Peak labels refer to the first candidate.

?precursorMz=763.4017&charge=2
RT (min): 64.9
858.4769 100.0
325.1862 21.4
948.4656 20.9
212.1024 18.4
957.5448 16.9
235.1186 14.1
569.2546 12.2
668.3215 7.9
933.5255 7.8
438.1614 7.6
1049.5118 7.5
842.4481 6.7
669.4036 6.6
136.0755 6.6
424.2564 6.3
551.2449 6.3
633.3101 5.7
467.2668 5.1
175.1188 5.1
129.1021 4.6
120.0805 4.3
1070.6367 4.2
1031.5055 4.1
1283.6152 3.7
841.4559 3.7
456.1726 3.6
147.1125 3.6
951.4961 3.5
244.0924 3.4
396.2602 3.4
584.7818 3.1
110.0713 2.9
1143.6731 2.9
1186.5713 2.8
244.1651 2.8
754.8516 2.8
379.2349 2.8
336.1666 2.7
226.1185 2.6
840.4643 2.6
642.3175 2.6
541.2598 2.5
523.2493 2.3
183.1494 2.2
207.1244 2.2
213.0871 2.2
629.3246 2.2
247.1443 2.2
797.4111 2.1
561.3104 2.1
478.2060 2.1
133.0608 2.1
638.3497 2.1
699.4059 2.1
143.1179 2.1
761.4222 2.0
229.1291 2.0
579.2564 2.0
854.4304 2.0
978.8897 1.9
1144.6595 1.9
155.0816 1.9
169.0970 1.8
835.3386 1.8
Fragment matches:
m/z 175.1188: y(1)
m/z 212.1024: internal PN
m/z 213.0871: internal DP
m/z 325.1862: internal PNL
m/z 424.2564: internal PNLV
m/z 438.1614: b(4)-H2O
m/z 456.1726: b(4)
m/z 541.2598: a(5)
m/z 551.2449: b(5)-H2O
m/z 561.3104: y(4)
m/z 569.2546: b(5)
m/z 668.3215: b(6)
m/z 761.4222: y(6)
m/z 840.4643: y(7)-H2O
m/z 841.4559: y(7)-NH3
m/z 858.4769: y(7)
m/z 948.4656: b(9)-NH3
m/z 957.5448: y(8)
m/z 1070.6367: y(9)
Likeliest peptide: EDPNLVPSISNK[Carbamidomethyl]R
Est. probability: 0.70
Alternative assignments: nothing close
Measured neutral mass: 1524.789 Da

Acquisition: The sample derives from Mus musculus. Conditions of this sample: genotype: wild type. For digestion, trypsin was used. Recorded with HCD fragmentation (instrument: Q Exactive Plus).